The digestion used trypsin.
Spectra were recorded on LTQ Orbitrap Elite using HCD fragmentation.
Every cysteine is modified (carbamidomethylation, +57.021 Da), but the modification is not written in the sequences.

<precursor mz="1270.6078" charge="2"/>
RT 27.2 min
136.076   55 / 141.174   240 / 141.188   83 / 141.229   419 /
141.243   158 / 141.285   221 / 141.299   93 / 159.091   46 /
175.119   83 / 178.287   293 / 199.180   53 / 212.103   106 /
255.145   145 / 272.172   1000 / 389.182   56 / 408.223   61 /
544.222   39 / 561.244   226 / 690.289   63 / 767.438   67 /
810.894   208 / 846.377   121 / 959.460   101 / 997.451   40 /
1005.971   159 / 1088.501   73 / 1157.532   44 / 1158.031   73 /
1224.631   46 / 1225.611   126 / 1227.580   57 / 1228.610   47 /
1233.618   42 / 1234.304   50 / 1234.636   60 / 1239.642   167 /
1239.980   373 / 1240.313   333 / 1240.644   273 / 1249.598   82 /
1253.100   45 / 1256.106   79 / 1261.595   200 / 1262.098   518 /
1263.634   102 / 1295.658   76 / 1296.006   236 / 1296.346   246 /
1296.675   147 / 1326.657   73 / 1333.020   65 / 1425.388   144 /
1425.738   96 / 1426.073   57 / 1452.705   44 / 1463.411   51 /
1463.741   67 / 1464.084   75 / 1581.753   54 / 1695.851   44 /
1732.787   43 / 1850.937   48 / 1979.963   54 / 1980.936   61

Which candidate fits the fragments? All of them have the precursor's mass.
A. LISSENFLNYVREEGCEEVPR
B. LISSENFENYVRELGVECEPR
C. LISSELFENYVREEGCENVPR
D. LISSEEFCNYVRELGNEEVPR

Candidate B: LISSENFENYVRELGVECEPR. Totals of matched b and y ions: 5 for A, 14 for B, 5 for C and 4 for D.

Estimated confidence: confident
Peak labels: immonium Y (136.08); y1 (175.12); a2 (199.18); y2-NH3 (255.15); y2 (272.17); y4-NH3 (544.22); y4 (561.24); y5 (690.29); y13²⁺ (810.89); y7 (846.38); y8 (959.46); y16-NH3²⁺ (997.45); y16²⁺ (1005.97); y9 (1088.50); y19²⁺ (1157.53); y19²⁺ isotope (1158.03); y10-NH3 (1227.58); prec-H2O²⁺ (1261.60); prec-NH3²⁺ (1262.10); y11-NH3 (1326.66); b12 (1452.71); b13 (1581.75); y14-NH3 (1732.79); b16 (1850.94); b17 (1979.96)